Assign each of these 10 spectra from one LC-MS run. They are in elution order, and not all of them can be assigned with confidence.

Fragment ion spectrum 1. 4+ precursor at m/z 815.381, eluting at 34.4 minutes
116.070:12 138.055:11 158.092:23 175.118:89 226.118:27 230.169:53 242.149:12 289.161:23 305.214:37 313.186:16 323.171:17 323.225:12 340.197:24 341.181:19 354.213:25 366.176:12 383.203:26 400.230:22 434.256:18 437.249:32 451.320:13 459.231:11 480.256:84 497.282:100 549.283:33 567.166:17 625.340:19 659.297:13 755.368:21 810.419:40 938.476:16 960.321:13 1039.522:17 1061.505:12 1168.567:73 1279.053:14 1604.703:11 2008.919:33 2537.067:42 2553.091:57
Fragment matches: 158.092: y1-NH3, 175.118: y1, 226.118: int. QP, 305.214: tag ion, 323.171: int. QPP, 383.203: y3-NH3, 400.230: y3, 434.256: b1, 480.256: y4-NH3, 497.282: y4, 549.283: b2, 625.340: y5, 810.419: y7, 938.476: y8, 1039.522: y9, 1168.567: y10, 1604.703: y14
Hits:
1. [TMTpro]-EDGNEEDK[TMTpro]ENQGDETQGQQPPQR with a sodium ion in place of a proton (+21.982 Da); the site is not settled (90%)
Measured neutral mass: 3257.495 Da

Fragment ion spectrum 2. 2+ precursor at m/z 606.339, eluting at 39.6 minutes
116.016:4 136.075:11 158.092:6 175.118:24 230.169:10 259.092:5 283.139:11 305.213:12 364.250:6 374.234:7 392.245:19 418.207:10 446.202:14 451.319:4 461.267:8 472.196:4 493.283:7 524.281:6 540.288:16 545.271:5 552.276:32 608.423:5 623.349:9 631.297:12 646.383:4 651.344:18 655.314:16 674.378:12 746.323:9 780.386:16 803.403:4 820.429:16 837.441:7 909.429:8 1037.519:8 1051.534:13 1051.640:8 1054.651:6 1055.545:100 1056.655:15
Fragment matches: 136.075: imm Y, 158.092: y1-NH3, 175.118: y1, 283.139: int. PGGA, 305.213: tag ion, 364.250: a1, 392.245: b1, 446.202: int. PGGAY, 545.271: int. PGGAYV, 646.383: a5, 674.378: b5, 803.403: y8-NH3, 820.429: y8, 837.441: b6
Hits:
1. [TMTpro]-SPGGAYVTR (99%)
Modified residues: a TMTpro tag on the N-terminus; Bonds covered: 4 of 8; Measured neutral mass: 1210.663 Da; Specificity: one end was not made by the enzyme; Residues whose order the peaks leave open: P2-A5, V7-T8

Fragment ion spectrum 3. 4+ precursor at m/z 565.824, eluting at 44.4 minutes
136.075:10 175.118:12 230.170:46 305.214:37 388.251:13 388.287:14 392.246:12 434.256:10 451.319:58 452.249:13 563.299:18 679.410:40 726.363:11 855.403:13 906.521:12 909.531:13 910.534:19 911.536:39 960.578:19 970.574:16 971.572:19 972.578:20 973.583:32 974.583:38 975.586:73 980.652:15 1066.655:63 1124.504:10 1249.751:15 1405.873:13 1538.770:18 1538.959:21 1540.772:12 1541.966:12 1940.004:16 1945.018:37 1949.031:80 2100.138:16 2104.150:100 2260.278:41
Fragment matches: 136.075: imm Y, 175.118: y1, 305.214: tag ion, 434.256: b1, 563.299: b2, 726.363: b3, 855.403: b4, 1124.504: b7, 1405.873: y7, 2260.278: p
Hits:
1. [TMTpro]-EEYEGPN[Deamidated]K[TMTpro]K[TMTpro]PR (80%)
2. none of these (20%)
Measured neutral mass: 2259.267 Da

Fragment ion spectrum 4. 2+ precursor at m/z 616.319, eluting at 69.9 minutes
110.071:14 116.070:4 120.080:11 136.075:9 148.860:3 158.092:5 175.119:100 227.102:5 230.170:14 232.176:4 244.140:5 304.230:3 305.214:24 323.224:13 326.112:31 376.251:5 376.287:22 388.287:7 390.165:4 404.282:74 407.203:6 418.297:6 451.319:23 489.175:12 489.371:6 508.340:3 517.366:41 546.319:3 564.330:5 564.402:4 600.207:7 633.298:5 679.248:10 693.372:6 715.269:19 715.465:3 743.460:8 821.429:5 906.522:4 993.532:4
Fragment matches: 136.075: imm Y, 158.092: y1-NH3, 175.119: y1, 227.102: int. PE, 305.214: tag ion, 326.112: y2, 376.287: a1, 390.165: int. PEY, 404.282: b1, 489.175: y3, 489.371: a2, 517.366: b2, 600.207: y4-H2O, 715.269: y5, 715.465: a4, 743.460: b4, 906.522: b5
Hits:
1. [TMTpro]-VIPEYC[Trioxidation]R (90%)
Modified residues: a TMTpro tag on the N-terminus and trioxidation on C6; Bonds covered: 5 of 6; Measured neutral mass: 1230.623 Da; Residues whose order the peaks leave open: P3-E4

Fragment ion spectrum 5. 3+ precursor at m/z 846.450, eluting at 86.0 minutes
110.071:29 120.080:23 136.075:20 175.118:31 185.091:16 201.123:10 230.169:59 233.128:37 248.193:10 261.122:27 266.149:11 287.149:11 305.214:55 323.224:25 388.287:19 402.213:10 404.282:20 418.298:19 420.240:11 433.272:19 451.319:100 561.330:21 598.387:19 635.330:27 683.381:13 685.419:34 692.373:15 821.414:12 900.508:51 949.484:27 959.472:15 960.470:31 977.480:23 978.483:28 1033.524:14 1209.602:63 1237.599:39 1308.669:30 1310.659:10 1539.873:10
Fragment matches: 120.080: imm F, 136.075: imm Y, 287.149: b2-NH3, 305.214: tag ion, 402.213: b7(2+), 451.319: y1, 598.387: y2, 635.330: b5, 685.419: y3, 900.508: y6, 949.484: a9, 959.472: b9-H2O, 977.480: b9, 978.483: b9 iso1, 1209.602: a11, 1237.599: b11
Hits:
1. FRPSFPASSPYVTTVGGTSFK[TMTpro] (90%)
Modified residues: a TMTpro tag on K21; Bonds covered: 8 of 20; Measured neutral mass: 2536.328 Da; Residues whose order the peaks leave open: F1-F5, P6-A7, P10-Y11, V12-V15, G16-T18

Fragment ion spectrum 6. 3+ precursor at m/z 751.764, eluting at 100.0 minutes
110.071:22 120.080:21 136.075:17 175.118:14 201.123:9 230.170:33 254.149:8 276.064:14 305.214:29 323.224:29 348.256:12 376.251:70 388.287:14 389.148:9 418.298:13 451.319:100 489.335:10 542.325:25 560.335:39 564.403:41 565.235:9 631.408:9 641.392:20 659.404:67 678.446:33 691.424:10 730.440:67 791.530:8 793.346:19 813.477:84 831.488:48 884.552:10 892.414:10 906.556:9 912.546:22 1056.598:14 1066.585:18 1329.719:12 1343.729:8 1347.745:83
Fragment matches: 201.123: int. TV, 276.064: int. C[Carbamidomethyl]D, 305.214: tag ion, 348.256: a1, 376.251: b1, 389.148: int. IC[Carbamidomethyl]D, 451.319: y1, 542.325: b3-H2O, 560.335: b3, 564.403: y2, 631.408: a4, 641.392: b4-H2O, 659.404: b4, 678.446: y3, 730.440: b5, 791.530: y4, 813.477: b6-H2O, 831.488: b6, 906.556: y5, 912.546: b7-H2O, 1056.598: b9-H2O, 1066.585: y6, 1329.719: b11-H2O
Hits:
1. [TMTpro]-AP[Oxidation]AVATVGSIC[Carbamidomethyl]DLNLK[TMTpro] (75%)
2. none of these (25%)
Measured neutral mass: 2252.270 Da

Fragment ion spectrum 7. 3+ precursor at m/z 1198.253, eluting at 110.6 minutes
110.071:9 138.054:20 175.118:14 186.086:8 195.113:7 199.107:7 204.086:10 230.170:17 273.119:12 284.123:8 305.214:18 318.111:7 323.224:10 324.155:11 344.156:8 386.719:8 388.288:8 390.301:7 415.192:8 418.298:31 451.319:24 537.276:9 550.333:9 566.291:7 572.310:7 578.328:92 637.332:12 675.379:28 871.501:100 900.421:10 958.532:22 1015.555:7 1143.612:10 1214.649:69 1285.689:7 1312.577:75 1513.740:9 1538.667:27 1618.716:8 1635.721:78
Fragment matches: 175.118: y1, 186.086: int. GQ, 195.113: int. PP, 273.119: int. SGQ, 284.123: int. EPG, 305.214: tag ion, 318.111: int. AMD, 324.155: int. PPE, 344.156: int. SGQA, 390.301: a1, 418.298: b1, 537.276: y4, 550.333: a2, 566.291: int. PPVSGQ, 578.328: b2, 675.379: b3, 871.501: b5, 900.421: y7, 958.532: b6, 1015.555: b7, 1143.612: b8, 1214.649: b9, 1285.689: b10, 1312.577: y11, 1513.740: b12-H2O, 1538.667: y13, 1635.721: y14
Hits:
1. [TMTpro]-LC[Carbamidomethyl]PPVSGQAAMDIVVNPPEPGEESFEQFSR at M+1 (98%)
Modified residues: a TMTpro tag on the N-terminus and carbamidomethylation on C2; Bonds covered: 15 of 29; Measured neutral mass: 3591.737 Da (M+1 peak); Residues whose order the peaks leave open: P4-V5, M11-N16, P18-E19, P20-E23, S24-E26, Q27-S29

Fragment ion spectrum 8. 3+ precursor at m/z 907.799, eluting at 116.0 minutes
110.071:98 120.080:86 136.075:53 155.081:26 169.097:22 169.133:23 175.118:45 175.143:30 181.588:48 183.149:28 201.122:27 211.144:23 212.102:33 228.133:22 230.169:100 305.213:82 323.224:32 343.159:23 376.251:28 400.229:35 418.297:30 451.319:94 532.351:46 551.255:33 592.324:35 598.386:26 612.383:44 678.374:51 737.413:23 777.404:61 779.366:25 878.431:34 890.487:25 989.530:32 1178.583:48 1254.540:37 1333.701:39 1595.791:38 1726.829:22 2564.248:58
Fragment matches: 120.080: imm F, 305.213: tag ion, 376.251: b1, 451.319: y1, 592.324: y7(2+), 598.386: y2, 678.374: b4, 1595.791: y10, 1726.829: y11
Hits:
1. [TMTpro]-ATSNVFAMFDQSQIQEFK[TMTpro] plus a sodium ion in place of a proton (+21.982 Da), site not determined (40%)
2. none of these (60%)
Measured neutral mass: 2720.375 Da

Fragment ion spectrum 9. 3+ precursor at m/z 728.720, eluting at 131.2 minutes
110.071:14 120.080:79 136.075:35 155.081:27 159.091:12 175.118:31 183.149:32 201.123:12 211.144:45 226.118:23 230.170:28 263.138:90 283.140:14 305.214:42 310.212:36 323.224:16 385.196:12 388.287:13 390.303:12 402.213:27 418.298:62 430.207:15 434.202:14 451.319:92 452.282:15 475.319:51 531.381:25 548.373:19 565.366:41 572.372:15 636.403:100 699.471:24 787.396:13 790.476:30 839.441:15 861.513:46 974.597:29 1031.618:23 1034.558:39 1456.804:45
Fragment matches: 120.080: imm F, 136.075: imm Y, 155.081: int. PG, 226.118: int. APG, 263.138: y2, 283.140: int. PGAG, 305.214: tag ion, 390.303: a1, 418.298: b1, 430.207: int. PGAGF, 565.366: b2, 636.403: b3, 790.476: b5, 861.513: b6, 974.597: b7, 1031.618: b8
Hits:
1. [TMTpro]-LFAPGALGPGSGYPGAGFPF (90%)
Modified residues: a TMTpro tag on the N-terminus; Bonds covered: 8 of 19; Measured neutral mass: 2183.138 Da; Specificity: one end was not made by the enzyme; Residues whose order the peaks leave open: P4-G5, P9-F18, P19-F20

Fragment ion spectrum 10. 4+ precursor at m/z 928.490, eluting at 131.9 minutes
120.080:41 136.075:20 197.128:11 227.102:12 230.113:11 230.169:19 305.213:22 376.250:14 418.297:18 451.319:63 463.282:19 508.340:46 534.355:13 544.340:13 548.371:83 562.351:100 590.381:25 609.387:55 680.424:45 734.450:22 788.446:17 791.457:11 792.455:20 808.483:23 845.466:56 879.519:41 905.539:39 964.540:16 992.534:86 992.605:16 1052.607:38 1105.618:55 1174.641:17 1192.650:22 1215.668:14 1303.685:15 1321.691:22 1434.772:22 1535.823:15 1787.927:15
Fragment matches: 120.080: imm F, 136.075: imm Y, 230.113: int. GAT, 305.213: tag ion, 418.297: b1, 451.319: y1, 548.371: y2, 590.381: b3, 734.450: y3, 792.455: b4, 905.539: b5, 1052.607: b6, 1215.668: b7
Hits:
1. [TMTpro]-IATW[Oxidation]LFYMSDVSAGGATVFPEVGASVWPK[TMTpro] (40%)
2. none of these (60%)
Measured neutral mass: 3709.931 Da

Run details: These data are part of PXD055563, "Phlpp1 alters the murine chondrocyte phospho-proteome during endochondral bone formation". Sample source (organism): Mus musculus. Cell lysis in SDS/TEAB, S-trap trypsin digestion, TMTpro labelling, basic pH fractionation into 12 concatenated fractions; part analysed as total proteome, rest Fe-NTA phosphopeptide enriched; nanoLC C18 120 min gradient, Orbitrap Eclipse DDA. enzyme=trypsin.